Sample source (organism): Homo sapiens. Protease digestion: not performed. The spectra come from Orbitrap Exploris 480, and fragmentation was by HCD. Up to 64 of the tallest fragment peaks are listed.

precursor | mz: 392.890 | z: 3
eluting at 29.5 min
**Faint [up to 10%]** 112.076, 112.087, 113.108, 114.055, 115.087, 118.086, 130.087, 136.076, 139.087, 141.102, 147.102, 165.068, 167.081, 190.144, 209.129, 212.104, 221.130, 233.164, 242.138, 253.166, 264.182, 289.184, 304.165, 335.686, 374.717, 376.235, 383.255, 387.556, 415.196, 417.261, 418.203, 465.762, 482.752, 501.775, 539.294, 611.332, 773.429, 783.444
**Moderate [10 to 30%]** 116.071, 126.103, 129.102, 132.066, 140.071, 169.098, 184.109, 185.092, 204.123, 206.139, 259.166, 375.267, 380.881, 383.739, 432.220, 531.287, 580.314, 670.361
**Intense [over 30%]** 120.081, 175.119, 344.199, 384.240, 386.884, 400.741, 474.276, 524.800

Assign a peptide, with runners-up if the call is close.
QTFLRVQER (very strong, 99%)

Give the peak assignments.
R-17 immonium: 112.087
F immonium: 120.081
y1: 175.119
b2-18: 212.104
y2: 304.165
y5-17(2+): 335.686
y5(2+): 344.199
precursor-18(3+): 386.884
y6(2+): 400.741
y3-17: 415.196
FLR internal: 417.261
y3: 432.220
y7-17(2+): 465.762
y7(2+): 474.276
b8(2+): 501.775
y8(2+): 524.800
y4: 531.287
y5-17: 670.361
y6-17: 783.444

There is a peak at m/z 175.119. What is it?
That's y1 at m/z 175.119, in other words the last residue (R), charge 1+.

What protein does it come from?
Vacuolar protein sorting-associated protein 72 homolog (VPS72, Q15906), residues 143 to 151.

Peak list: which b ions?
b8.

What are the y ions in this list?
y1, y2, y3, y4, y5, y6, y7 and y8.